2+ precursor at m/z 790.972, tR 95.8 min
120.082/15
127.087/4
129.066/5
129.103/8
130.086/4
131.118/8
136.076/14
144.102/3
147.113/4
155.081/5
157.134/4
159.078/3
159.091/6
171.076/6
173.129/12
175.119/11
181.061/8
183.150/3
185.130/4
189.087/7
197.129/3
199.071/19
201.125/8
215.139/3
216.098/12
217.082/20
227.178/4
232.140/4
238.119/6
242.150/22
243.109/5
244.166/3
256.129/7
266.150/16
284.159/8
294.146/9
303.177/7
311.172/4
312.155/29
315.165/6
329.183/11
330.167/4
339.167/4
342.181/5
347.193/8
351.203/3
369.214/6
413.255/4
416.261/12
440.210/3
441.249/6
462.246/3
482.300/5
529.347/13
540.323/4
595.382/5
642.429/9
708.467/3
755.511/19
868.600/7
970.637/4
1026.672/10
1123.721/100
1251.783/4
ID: ESLQPGTILILLAGR (99%)
Modifications: none
Chemical formula: C71H125N19O21
Explained intensity: 69%
Protein match: 60S ribosomal protein L6 (KXV57_005054, A0A229Y2F3)
Organism: Aspergillus fumigatus
Precursor neutral mass: 1579.929 Da
Order not shown by the fragments: E1-S2, G6-T7
Ions assigned:
* 127.087 = int(PG-CO)
* 129.066 = int(AG)
* 155.081 = int(PG)
* 157.134 = int(LA-CO)
* 159.078 = int(GT)
* 173.129 = int(SL-CO)
* 175.119 = y1
* 185.130 = int(LA)
* 189.087 = a2
* 197.129 = int(TI-H2O)
* 199.071 = b2-H2O
* 201.125 = int(SL)
* 215.139 = int(TI)
* 217.082 = b2
* 227.178 = int(IL)
* 232.140 = y2
* 238.119 = int(PGT-H2O)
* 242.150 = int(LQ)
* 256.129 = int(PGT)
* 303.177 = y3
* 311.172 = int(SLQ-H2O)
* 312.155 = b3-H2O
* 329.183 = int(SLQ)
* 330.167 = b3
* 369.214 = int(PGTI)
* 416.261 = y4
* 440.210 = b4-H2O
* 482.300 = int(PGTIL)
* 529.347 = y5
* 595.382 = int(PGTILI)
* 642.429 = y6
* 755.511 = y7
* 868.600 = y8
* 1026.672 = y10
* 1123.721 = y11
* 1251.783 = y12

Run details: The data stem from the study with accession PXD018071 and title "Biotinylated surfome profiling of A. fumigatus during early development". Sample species: Aspergillus fumigatus CEA10. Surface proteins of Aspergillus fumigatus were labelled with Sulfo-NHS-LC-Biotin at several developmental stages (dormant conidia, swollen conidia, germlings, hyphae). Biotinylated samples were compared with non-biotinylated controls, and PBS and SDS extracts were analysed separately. Digestion: trypsin. Acquisition was done on Q Exactive HF.